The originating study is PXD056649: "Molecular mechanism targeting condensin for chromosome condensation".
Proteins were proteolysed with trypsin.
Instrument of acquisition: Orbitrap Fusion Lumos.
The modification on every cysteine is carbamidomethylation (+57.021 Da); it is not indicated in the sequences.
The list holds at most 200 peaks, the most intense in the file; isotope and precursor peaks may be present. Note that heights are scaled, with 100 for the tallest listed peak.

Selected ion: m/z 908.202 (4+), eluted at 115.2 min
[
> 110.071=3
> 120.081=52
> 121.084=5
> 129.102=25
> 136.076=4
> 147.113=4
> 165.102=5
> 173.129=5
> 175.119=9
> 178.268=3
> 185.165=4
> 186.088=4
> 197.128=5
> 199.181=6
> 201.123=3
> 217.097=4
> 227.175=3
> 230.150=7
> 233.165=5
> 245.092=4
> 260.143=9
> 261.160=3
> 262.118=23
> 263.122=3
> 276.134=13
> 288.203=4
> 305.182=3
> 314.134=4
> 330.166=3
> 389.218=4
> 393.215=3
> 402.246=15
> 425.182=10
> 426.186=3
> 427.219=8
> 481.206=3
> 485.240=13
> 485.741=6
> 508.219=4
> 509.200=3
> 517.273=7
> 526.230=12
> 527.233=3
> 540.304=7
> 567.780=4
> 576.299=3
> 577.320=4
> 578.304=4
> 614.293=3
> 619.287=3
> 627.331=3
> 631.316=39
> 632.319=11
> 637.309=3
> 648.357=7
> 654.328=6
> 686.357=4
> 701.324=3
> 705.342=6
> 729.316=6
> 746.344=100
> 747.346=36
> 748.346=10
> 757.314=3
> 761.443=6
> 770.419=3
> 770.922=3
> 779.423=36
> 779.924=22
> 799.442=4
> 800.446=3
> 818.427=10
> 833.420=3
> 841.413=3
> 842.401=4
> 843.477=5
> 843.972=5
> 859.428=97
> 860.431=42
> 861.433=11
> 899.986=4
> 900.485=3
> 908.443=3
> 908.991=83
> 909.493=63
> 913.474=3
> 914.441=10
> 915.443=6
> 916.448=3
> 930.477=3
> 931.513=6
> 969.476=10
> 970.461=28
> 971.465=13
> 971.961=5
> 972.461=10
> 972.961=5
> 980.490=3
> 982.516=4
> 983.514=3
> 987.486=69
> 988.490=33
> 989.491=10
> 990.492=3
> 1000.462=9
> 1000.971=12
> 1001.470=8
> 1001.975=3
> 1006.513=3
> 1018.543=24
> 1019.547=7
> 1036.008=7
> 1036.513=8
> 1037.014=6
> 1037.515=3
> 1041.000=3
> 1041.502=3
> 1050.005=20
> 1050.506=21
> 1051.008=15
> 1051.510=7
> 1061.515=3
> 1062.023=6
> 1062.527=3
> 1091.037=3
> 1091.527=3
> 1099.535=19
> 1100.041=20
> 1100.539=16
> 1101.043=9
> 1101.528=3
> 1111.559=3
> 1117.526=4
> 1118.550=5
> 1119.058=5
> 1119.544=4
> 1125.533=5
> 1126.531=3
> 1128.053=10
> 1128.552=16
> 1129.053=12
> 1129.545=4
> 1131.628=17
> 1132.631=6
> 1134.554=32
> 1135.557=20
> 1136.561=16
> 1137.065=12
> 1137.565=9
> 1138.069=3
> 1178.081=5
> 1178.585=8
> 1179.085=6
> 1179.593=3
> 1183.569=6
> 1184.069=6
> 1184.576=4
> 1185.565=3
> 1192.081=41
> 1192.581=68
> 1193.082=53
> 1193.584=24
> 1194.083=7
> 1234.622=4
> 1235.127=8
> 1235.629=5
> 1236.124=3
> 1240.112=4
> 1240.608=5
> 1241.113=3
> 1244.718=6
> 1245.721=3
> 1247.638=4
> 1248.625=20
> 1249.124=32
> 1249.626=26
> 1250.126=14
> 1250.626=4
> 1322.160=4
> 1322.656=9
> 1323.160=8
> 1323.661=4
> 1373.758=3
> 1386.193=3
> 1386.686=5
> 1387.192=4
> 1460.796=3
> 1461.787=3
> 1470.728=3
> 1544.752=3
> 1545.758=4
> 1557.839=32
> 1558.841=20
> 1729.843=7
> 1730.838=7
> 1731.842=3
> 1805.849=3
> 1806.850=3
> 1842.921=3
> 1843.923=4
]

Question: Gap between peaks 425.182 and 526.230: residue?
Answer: The peaks are 101.048 apart, matching threonine (T) with residue mass 101.048.

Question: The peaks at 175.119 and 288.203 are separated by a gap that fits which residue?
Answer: It works out to 113.084, which fits leucine or isoleucine (L/I) (residue mass 113.084).

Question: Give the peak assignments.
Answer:
- y1 +R, 175.119
- y2 +I, 288.203
- y3 +N, 402.246
- y4 +D, 517.273
- y5 +N, 631.316
- y6 +D, 746.344
- y7 +I, 859.428
- y8 +Q, 987.486
- y9 +F, 1134.554
- y9 2+, 567.780
- y10 +L, 1247.638
- b2 +FN, 262.118
- b3 +Y, 425.182
- b4 +T, 526.230
- b5 +K, 654.328
- b7 +PY, 914.441
- b9 +PN, 1125.533
- b11 2+ +FE, 701.324
- b15, 1805.849
- b17 2+ +HG, 1000.462
- b18 2+ +V, 1050.005
- b19 2+ +V, 1099.535
- b20 2+ +G, 1128.053
- b21 2+ +Q, 1192.081
- b22 2+ +L, 1248.625
- b23 2+ +F, 1322.160
- b24 2+ +Q, 1386.193
- y5-NH3, 614.293
- y6-NH3, 729.316
- y7-H2O, 841.413
- y7-NH3, 842.401
- y8-H2O, 969.476
- y8-NH3, 970.461
- y8-H2O 2+, 485.240
- y9-NH3, 1117.526
- b2-NH3, 245.092
- b4-H2O, 508.219
- b4-NH3, 509.200
- b18-H2O 2+, 1041.000
- b21-NH3 2+, 1183.569
- b22-NH3 2+, 1240.112
- int(GQ), 186.088
- int(TK), 230.150
- int(LF-CO), 233.165
- int(LF), 261.160
- int(FQ), 276.134
- int(KPY), 389.218
- int(YTK), 393.215
- int(PYPNF), 619.287
- H immonium, 110.071
- F immonium, 120.081
- Y immonium, 136.076
- F immonium iso1, 121.084
- b2 iso1, 263.122
- b3 iso1, 426.186
- y8-H2O 2+ iso1, 485.741
- b4 iso1, 527.233
- y5 iso1, 632.319
- y6 iso1, 747.346
- y6 iso2, 748.346
- y7 iso1, 860.431
- y7 iso2, 861.433
- b7 iso1, 915.443
- b7 iso2, 916.448
- y8-NH3 iso1, 971.465
- y8-NH3 iso2, 972.461
- y8 iso1, 988.490
- y8 iso2, 989.491
- y8 iso3, 990.492
- b17 2+ iso1, 1000.971
- b17 2+ iso2, 1001.470
- b17 2+ iso3, 1001.975
- b18-H2O 2+ iso1, 1041.502
- b18 2+ iso1, 1050.506
- b18 2+ iso2, 1051.008
- b18 2+ iso3, 1051.510
- b19 2+ iso1, 1100.041
- b19 2+ iso2, 1100.539
- b19 2+ iso3, 1101.043
- b9 iso1, 1126.531
- b20 2+ iso1, 1128.552
- b20 2+ iso2, 1129.053
- b20 2+ iso3, 1129.545
- y9 iso1, 1135.557
- y9 iso2, 1136.561
- y9 iso3, 1137.565
- b21-NH3 2+ iso1, 1184.069
- b21-NH3 2+ iso2, 1184.576
- b21 2+ iso1, 1192.581
- b21 2+ iso2, 1193.082
- b21 2+ iso3, 1193.584
- b22-NH3 2+ iso1, 1240.608
- b22-NH3 2+ iso2, 1241.113
- b22 2+ iso1, 1249.124
- b22 2+ iso2, 1249.626
- b22 2+ iso3, 1250.126
- b23 2+ iso1, 1322.656
- b23 2+ iso2, 1323.160
- b23 2+ iso3, 1323.661
- b24 2+ iso1, 1386.686
- b24 2+ iso2, 1387.192
- b15 iso1, 1806.850

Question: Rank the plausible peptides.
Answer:
#1 FNYTKPYPNFEASFVHGVVGQLFQIDNDNIR (0.99)

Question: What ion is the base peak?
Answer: The ion y6 accounts for m/z 746.344: the last 6 residues (DNDNIR), charge 1+.

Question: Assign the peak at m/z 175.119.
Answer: The ion y1 gives the peak at m/z 175.119; it corresponds to the last residue (R), charge 1+.